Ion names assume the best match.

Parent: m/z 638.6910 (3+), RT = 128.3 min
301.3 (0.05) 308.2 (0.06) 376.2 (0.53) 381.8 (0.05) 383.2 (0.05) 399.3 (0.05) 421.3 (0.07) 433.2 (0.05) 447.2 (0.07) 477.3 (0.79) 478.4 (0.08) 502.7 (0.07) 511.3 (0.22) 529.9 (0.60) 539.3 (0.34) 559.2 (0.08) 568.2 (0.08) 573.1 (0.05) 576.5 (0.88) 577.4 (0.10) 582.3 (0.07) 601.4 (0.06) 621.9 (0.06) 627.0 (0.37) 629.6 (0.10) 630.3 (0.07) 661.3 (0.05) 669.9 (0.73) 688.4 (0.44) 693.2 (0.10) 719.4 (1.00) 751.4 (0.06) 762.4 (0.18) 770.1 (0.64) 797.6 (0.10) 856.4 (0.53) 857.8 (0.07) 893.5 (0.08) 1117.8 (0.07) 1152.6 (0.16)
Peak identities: 719.4 -> b10++, 576.5 -> y3 or b8++, 477.3 -> y2, 669.9 -> b9++, 770.1 -> b11++, 376.2 -> y1, 511.3 -> y6++ or b7++, 762.4 -> y4, 1152.6 -> b8, 478.4 -> y2 M+1, 559.2 -> y3-NH3, 381.8 -> y4++, 383.2 -> b5++
Candidate peptides:
* (tmt)-SLSTFQQMWVTK(tmt) 99%
Formula: C82[13C]8H142N18[15N]2O23S; Theoretical neutral mass: 1913.0487 Da; Precursor mass error: +1.3 ppm; Taxon: Paratrimastix pyriformis

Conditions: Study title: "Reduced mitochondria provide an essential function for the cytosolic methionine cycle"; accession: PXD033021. This one is from Paratrimastix pyriformis. Sample details: material: cells; tmt channels: differential centrifugation subcellular fractions (LOPIT). Protein cleavage by trypsin. Fragmentation by CID; spectra measured on Orbitrap Fusion. Fragment m/z values are accurate only to about 0.5.